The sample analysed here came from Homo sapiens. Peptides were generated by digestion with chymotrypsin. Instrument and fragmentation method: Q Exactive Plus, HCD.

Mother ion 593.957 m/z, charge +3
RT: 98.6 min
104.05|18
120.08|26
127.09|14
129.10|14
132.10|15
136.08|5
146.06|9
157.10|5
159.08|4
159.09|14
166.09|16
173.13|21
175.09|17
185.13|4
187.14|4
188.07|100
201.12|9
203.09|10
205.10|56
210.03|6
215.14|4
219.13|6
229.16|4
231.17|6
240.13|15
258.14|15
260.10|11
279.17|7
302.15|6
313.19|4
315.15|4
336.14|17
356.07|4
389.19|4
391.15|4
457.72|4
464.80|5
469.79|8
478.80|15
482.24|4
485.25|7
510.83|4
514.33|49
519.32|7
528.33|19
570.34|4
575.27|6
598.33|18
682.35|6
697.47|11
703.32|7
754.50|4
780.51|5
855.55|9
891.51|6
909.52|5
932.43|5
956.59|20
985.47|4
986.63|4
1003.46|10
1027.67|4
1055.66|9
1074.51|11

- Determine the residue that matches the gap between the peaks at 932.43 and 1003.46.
  A residue mass of 71.04, that of alanine (A), matches the observed gap of 71.03.

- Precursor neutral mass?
  By the relation M = (m/z − 1.00728) × 3, M is 1778.849 Da.

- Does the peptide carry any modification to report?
  Modifications to report: none.

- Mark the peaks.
  - y1, 205.10
- y2, 336.14
- b2, 203.09
- b3, 260.10
- b4, 391.15
- b6, 575.27
- b8, 703.32
- b11, 932.43
- b12, 1003.46
- b13, 1074.51
- a2, 175.09
- internal-LGS-18, 240.13
- internal-LGS, 258.14
- internal-GML, 302.15
- internal-LAGA, 313.19
- internal-GSLM, 389.19
- immonium M, 104.05
- immonium W, 159.09

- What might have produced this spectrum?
  AMGMLAGAATGAALGSLMW [almost certain]
Likely also present: SIKRLVTTGVL (2+, m/z 593.88): y1 132.10, b2 201.12, y2 231.17, b6 697.47, b9 956.59, y9 986.63, b10 1055.66